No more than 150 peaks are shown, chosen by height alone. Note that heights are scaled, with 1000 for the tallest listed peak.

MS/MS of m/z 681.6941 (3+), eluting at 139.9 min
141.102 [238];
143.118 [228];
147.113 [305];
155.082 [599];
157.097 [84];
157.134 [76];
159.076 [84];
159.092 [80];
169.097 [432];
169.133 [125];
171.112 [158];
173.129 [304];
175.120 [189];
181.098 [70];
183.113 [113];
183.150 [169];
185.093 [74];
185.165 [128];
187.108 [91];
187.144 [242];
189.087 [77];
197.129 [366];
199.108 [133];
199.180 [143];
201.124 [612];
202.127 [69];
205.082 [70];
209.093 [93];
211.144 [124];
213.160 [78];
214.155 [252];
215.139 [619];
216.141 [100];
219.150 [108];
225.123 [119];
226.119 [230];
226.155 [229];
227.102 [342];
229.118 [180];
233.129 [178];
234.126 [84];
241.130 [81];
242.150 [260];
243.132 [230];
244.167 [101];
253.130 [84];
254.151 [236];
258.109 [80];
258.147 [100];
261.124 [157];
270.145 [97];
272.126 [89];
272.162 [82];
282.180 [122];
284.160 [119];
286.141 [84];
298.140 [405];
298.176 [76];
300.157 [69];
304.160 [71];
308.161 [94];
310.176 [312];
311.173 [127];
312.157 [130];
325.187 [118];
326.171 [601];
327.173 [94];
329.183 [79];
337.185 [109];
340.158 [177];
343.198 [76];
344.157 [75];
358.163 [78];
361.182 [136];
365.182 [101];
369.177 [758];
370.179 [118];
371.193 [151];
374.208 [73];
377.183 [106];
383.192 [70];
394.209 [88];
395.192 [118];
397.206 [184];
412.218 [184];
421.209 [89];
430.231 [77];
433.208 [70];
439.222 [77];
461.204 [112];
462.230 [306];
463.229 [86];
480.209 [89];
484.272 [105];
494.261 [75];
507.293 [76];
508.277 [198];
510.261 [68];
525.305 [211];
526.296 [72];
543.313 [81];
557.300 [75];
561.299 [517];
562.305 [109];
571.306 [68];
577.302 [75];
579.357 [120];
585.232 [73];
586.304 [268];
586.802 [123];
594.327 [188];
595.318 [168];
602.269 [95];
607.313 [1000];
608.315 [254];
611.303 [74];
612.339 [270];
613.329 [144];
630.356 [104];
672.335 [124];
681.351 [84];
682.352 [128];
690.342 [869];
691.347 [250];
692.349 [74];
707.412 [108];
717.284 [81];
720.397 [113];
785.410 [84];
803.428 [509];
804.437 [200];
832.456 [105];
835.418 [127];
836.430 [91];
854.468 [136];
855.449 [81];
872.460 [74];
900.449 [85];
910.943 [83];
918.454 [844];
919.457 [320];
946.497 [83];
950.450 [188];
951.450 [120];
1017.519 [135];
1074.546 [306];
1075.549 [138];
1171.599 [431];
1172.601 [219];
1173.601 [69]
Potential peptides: {"QITSISIEPGVDIEVTRAD": "firm, 99%"}
Error: +3.6 ppm | Bond coverage: 14 of 18 | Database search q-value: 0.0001 | From protein: Small ribosomal subunit protein uS10 (rps-20, Q8WQA8)
Fragment ions: y3++ (181.10); y2+ (205.08); a2+ (214.16); b2-NH3+ (225.12); b2+ (242.15); internal-PGV (254.15); internal-GVD (272.13); b3-H2O+ (325.19); b3-NH3+ (326.17); b3-NH3+ 13C (327.17); b3+ (343.20); y3-NH3+ (344.16); internal-DIE (358.16); y3+ (361.18); internal-PGVD (369.18); internal-PGVD 13C (370.18); internal-EPGV (383.19); internal-IEPG (397.21); b4-H2O+ (412.22); b4+ (430.23); y4+ (462.23); y4+ 13C (463.23); b5-H2O+ (525.31); b5+ (543.31); y5+ (561.30); y5+ 13C (562.31); y11-H2O++ (577.30); y11++ (586.30); y11++ 13C (586.80); internal-PGVDIE (611.30); b6-H2O+ (612.34); y6-H2O+ (672.34); y6+ (690.34); y6+ 13C (691.35); y6+ 13C2 (692.35); y7-H2O+ (785.41); y7+ (803.43); y7+ 13C (804.44); b8-H2O+ (854.47); b8-NH3+ (855.45); y8-H2O+ (900.45); y8+ (918.45); y8+ 13C (919.46); y9+ (1017.52); y10+ (1074.55); y10+ 13C (1075.55); y11+ (1171.60); y11+ 13C (1172.60); y11+ 13C2 (1173.60)

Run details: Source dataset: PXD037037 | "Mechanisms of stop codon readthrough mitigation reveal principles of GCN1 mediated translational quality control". Species in the dataset: Caenorhabditis elegans and Homo sapiens. enzyme=trypsin. The instrument in this experiment was Q Exactive HF; ions were fragmented by HCD.